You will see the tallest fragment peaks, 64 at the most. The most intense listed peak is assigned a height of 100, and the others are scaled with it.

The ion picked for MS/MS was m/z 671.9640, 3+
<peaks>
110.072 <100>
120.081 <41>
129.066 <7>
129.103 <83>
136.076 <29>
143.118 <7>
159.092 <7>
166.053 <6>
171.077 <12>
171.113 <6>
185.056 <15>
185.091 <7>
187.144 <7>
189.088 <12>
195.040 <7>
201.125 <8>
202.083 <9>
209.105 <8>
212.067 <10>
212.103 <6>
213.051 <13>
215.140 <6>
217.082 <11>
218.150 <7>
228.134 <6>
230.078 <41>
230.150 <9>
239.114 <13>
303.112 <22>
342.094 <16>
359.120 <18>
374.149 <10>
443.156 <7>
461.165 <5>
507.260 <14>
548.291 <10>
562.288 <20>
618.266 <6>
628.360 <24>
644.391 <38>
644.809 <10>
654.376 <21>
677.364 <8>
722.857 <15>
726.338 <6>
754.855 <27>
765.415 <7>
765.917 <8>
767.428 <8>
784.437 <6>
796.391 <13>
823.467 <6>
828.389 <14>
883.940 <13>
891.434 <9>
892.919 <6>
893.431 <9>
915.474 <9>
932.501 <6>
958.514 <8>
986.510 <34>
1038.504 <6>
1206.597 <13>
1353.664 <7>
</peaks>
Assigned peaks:
166.053 y1
303.112 y2
374.149 y3
618.266 y5
644.809 y11++
726.338 y12++
754.855 y13++
828.389 y14++
892.919 y15++
230.078 b2
359.120 b3
239.114 y2-CH4SO
722.857 y13-CH4SO++
796.391 y14-CH4SO++
212.067 b2-H2O
213.051 b2-NH3
342.094 b3-NH3
202.083 a2
209.105 internal AH
110.072 immonium H
120.081 immonium F
136.076 immonium Y
Candidate sequences:
1. DNEFGYSNRVVDLMAHM(+15.99), very high
Mods: oxidation on M17 | Chemical formula: C85H128N24O29S2 | Precursor mass error: -0.9 ppm | Backbone bonds with an ion: 9 of 16 | Observed mass: 2012.870 Da | Residues the ladder does not order: D1-N2, S7-D12, L13-M14

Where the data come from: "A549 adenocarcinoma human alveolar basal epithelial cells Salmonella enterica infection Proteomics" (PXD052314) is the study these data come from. Species in the dataset: Escherichia coli and Homo sapiens. Sample details: strain: A549; material: cells. The spectra come from peptides that were not subjected to protease digestion. Spectra from Orbitrap Exploris 480, fragmentation method HCD.